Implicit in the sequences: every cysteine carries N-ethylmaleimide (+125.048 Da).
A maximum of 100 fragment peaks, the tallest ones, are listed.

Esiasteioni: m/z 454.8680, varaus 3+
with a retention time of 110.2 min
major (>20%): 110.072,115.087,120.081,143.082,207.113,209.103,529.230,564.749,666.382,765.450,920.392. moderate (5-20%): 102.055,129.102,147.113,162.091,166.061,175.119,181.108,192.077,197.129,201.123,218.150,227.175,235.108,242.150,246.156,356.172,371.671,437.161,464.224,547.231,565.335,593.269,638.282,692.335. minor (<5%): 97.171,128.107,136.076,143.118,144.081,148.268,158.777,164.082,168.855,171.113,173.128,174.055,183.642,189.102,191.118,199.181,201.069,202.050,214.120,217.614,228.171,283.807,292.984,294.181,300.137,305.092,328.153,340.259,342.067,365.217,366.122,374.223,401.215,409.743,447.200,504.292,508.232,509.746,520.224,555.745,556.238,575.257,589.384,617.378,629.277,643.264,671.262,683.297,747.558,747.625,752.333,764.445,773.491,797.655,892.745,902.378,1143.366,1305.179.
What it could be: {"SFAHCVEW(diox)AR": "90%"}
Calculated mass: 1361.5823 Da | Precursor error: -0.1 ppm | Matched intensity: 58% | Protein match: E1 ubiquitin-activating enzyme (Uba1, Q8T0L3)
Fragment assignments:
ion	m/z
y1	175.119
y2	246.156
y3	464.224
y4	593.269
y5	692.335
y6	920.392
y7^2	529.230
y8^2	564.749
y9^2	638.282
b2	235.108
b5	671.262
y3-NH3	447.200
y4-H2O	575.257
y6-H2O	902.378
y7-H2O^2	520.224
y8-H2O^2	555.745
y8-NH3^2	556.238
y9-H2O^2	629.277
a2	207.113
a5	643.264
int. AH-CO	181.108
int. AH	209.103
int. FAH	356.172
int. HC	366.122
int. AHC	437.161
imm. E	102.055
imm. H	110.072
imm. F	120.081

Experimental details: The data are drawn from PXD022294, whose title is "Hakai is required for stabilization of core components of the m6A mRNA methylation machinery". Sample origin: Drosophila melanogaster. Conditions of this sample: strain: S2R+; material: cells; genotype: control knockdown (lacZ dsRNA). The digesting enzyme was trypsin. For these measurements the instrument was Q Exactive Plus and fragmentation was done by HCD.